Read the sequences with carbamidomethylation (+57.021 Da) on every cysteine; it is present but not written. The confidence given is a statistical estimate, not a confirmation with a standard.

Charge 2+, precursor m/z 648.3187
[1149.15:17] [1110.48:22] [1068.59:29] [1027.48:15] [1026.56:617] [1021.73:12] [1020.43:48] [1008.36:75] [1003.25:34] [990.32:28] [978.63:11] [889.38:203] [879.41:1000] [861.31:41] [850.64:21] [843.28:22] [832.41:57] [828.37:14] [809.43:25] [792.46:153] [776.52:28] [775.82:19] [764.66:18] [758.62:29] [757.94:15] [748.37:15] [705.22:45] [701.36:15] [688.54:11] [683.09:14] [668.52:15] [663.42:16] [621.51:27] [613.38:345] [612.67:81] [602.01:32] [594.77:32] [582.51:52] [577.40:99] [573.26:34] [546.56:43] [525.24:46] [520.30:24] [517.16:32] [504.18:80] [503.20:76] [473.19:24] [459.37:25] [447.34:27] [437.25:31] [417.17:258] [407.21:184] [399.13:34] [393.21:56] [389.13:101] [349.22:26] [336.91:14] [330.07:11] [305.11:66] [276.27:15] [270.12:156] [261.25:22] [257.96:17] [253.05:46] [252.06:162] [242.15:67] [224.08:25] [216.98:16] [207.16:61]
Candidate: (ac)-NLFSSQGIMEK
How sure: very likely, 85%
Mods: acetylation on the N-terminus
Chemical formula: C56H90N14O19S
Theoretical neutral mass: 1294.6227 Da
Mass error: +0.1 ppm
Explained intensity: 66%
Bond coverage: 7 of 10
Observed mass: 1294.623 Da
Residues whose order the peaks leave open: N1-L2, S5-Q6, E10-K11
Fragment assignments:
242.15	a2
252.06	b2-H2O
270.12	b2
389.13	a3 or y3-H2O
399.13	b3-H2O
407.21	y3
417.17	b3
503.20	y4-NH3
504.18	b4
520.30	y4
573.26	b5-H2O
577.40	y5
792.46	y7
879.41	y8
889.38	b8
1008.36	y9-H2O
1020.43	b9
1026.56	y9
1027.48	y9 iso1

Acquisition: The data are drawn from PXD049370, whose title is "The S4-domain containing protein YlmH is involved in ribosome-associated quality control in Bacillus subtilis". organism=Bacillus subtilis subsp. subtilis str. 168. Recorded for this sample: strain: 168; material: cells; medium: LB; extract: anti-FLAG affinity pull-down, in-gel tryptic digest. The digest was prepared with trypsin. Note that the instrument was Q Exactive Plus. Fragment m/z values are accurate only to about 0.5.